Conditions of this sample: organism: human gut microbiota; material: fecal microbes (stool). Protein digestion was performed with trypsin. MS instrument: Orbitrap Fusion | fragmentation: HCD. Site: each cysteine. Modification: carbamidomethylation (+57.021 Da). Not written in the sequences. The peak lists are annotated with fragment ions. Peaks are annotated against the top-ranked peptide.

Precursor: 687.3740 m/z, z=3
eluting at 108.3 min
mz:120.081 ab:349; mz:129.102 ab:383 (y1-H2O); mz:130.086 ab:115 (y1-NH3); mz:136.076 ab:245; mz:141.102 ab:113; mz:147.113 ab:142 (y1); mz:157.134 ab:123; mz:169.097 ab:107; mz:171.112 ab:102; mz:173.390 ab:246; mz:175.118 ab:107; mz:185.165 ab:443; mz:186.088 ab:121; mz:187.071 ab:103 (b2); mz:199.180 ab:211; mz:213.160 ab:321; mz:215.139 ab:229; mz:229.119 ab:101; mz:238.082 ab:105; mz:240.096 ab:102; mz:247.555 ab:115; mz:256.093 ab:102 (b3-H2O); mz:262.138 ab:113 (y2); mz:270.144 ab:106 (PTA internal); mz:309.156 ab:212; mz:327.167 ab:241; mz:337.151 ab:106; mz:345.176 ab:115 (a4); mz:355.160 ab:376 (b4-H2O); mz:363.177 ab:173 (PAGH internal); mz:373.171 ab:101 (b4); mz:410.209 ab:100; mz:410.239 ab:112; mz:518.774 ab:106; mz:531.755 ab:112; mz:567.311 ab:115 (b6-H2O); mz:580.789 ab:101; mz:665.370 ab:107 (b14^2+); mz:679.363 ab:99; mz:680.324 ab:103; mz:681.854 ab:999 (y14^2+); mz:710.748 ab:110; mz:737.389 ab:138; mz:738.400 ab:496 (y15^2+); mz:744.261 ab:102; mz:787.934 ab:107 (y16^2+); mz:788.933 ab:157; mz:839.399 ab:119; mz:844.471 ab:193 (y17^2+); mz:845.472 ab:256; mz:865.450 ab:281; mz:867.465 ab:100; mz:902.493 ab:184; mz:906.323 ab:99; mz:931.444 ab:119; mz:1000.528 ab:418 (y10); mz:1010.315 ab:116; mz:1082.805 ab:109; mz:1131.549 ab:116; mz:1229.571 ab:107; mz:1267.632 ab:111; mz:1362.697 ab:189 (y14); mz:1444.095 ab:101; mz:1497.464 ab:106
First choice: EGSVIVIPAGHPTALVAGEDK, 90%
Modified residues: none; Theoretical neutral mass: 2059.0950 Da; Precursor mass error: +2.5 ppm; Neutral mass: 2059.100 Da; Order taken from the database: E1-G2, S3-V4, P8-H11, P12-A14, L15-E19